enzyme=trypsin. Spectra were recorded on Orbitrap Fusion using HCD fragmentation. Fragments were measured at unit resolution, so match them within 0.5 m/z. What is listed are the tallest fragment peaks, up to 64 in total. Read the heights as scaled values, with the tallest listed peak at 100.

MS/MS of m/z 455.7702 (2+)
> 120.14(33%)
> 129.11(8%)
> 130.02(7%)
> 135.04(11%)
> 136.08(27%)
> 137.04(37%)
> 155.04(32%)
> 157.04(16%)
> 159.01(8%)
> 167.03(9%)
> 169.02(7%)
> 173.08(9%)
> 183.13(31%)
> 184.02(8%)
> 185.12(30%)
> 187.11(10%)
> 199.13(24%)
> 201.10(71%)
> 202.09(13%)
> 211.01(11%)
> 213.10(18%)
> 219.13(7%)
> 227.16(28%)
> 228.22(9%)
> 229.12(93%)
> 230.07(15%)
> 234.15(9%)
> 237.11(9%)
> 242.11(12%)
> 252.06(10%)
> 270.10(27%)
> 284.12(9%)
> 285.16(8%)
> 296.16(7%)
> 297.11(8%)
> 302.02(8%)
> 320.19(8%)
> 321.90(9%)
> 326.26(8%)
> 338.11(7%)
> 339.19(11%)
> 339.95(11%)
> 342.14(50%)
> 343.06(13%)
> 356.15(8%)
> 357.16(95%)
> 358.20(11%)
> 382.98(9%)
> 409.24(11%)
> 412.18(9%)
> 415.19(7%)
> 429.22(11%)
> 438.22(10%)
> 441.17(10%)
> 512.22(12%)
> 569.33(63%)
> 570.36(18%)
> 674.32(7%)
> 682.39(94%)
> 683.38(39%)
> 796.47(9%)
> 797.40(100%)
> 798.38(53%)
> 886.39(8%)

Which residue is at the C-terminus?
Lysine (K).

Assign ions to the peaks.
y1-H2O 137.04 | y1 155.04 | a2 201.10 | b2-H2O 211.01 | b2 229.12 | y2-H2O 252.06 | y2 270.10 | b3 342.14 | y3 357.16 | y3 isotope 358.20 | y5 569.33 | y5 isotope 570.36 | y6 682.39 | y6 isotope 683.38 | y7 797.40 | y7 isotope 798.38

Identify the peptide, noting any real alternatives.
{"IDLLVSDK(+8)": 0.99}